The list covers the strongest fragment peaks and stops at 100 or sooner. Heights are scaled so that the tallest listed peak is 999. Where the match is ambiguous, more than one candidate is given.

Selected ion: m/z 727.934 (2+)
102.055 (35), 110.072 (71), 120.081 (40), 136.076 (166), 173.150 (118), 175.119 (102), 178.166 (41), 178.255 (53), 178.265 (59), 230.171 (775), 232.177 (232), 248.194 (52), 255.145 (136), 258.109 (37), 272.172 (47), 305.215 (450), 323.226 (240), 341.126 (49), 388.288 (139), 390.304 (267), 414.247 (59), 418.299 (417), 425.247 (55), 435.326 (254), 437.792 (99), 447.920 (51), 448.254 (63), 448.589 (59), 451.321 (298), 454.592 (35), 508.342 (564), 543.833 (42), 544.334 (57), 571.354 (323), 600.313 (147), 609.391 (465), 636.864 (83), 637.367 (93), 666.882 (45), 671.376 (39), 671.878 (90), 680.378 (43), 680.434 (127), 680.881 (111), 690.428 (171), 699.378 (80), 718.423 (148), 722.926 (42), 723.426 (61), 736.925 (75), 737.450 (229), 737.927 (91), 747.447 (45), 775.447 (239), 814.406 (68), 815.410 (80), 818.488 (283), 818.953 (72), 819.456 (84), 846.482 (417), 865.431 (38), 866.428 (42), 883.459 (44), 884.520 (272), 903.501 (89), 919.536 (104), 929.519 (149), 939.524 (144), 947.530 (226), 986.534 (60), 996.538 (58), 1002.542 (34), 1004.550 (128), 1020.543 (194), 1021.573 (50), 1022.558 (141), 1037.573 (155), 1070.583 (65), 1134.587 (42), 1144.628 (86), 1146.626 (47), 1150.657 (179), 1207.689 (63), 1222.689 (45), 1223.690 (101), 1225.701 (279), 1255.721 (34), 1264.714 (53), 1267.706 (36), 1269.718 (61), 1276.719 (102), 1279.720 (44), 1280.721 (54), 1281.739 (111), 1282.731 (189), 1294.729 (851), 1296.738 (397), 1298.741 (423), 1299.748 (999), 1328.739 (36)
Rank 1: [TMTpro]-IH[Oxidation]FGATGK[TMTpro] (prob. 90%)
Mods: a TMTpro tag on the N-terminus, oxidation on H2 and a TMTpro tag on K8
Chemical formula: C54[13C]14H109N13[15N]4O17
Calculated mass: 1453.8538 Da
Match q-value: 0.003
Neutral mass: 1453.853 Da
Stretches of unproven order: none
What each peak is:
  451.321 y1
  508.342 y2
  609.391 y3
  680.434 y4
  737.450 y5
  884.520 y6
  1037.573 y7
  418.299 b1
  571.354 b2
  718.423 b3
  775.447 b4
  846.482 b5
  947.530 b6
  1004.550 b7
  1020.543 y7-NH3
  929.519 b6-H2O
  986.534 b7-H2O
  390.304 a1
  690.428 a3
  747.447 a4
  818.488 a5
  919.536 a6
  110.072 imm H
  120.081 imm F
  305.215 cleaved tag

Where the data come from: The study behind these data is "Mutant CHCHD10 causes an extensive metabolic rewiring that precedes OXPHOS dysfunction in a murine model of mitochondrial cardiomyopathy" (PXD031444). This sample is of Mus musculus origin. Sample conditions: material: heart. Proteins were digested with trypsin. Fragmentation was carried out by HCD, with Orbitrap Fusion Lumos as the instrument.